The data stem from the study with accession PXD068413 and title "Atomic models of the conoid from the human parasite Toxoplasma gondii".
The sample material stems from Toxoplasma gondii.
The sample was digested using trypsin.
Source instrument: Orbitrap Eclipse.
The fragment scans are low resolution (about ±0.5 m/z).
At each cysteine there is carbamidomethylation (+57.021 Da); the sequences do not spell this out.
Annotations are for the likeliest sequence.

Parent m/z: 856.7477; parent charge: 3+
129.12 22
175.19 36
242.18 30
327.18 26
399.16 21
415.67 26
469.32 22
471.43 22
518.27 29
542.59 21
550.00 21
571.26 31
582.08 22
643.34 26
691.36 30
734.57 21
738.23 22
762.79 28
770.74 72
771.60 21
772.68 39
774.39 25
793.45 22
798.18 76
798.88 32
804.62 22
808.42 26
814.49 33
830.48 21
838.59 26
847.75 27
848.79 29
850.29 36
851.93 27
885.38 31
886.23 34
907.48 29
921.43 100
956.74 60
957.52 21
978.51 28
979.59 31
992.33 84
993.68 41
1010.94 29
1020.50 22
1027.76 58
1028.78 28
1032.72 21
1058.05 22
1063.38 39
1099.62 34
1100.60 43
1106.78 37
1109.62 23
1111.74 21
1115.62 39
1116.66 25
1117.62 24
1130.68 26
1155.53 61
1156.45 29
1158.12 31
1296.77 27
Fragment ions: 175.19 -> y1 +R, 691.36 -> y7, 907.48 -> y9 +SE, 978.51 -> y10 +A, 1115.62 -> y11 +H, 643.34 -> y13(2+) +AV, 814.49 -> y17(2+), 850.29 -> y18(2+) +A, 885.38 -> y19(2+) +A, 921.43 -> y20(2+) +A, 956.74 -> y21(2+) +A, 992.33 -> y22(2+) +A, 1027.76 -> y23(2+) +A, 1063.38 -> y24(2+) +A, 1106.78 -> y25(2+) +S, 738.23 -> y25(3+), 1155.53 -> y26(2+) +P, 770.74 -> y26(3+), 471.43 -> b12(2+), 542.59 -> b14(2+) +AA, 734.57 -> y15-H2O(2+), 242.18 -> b3-H2O, 1116.66 -> y11 iso1
Matches: {"ASTPSAAAAAAAAAEAAVHASEASSSSPR": "firm"}
Mods: none
Molecular formula: C104H170N34O42
Theoretical neutral mass: 2567.2212 Da
Share of listed intensity explained: 45%
Cleavages seen: 17 of 28
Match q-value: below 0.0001
Source protein: EF hand domain-containing protein (TGME49_216620, A0A125YJZ8)
Protein positions: 45-73
Neutral mass: 2567.221 Da
Order not fixed by the main ion series: A1-T3, E15-A16, A17-V18, S21-E22, A23-P28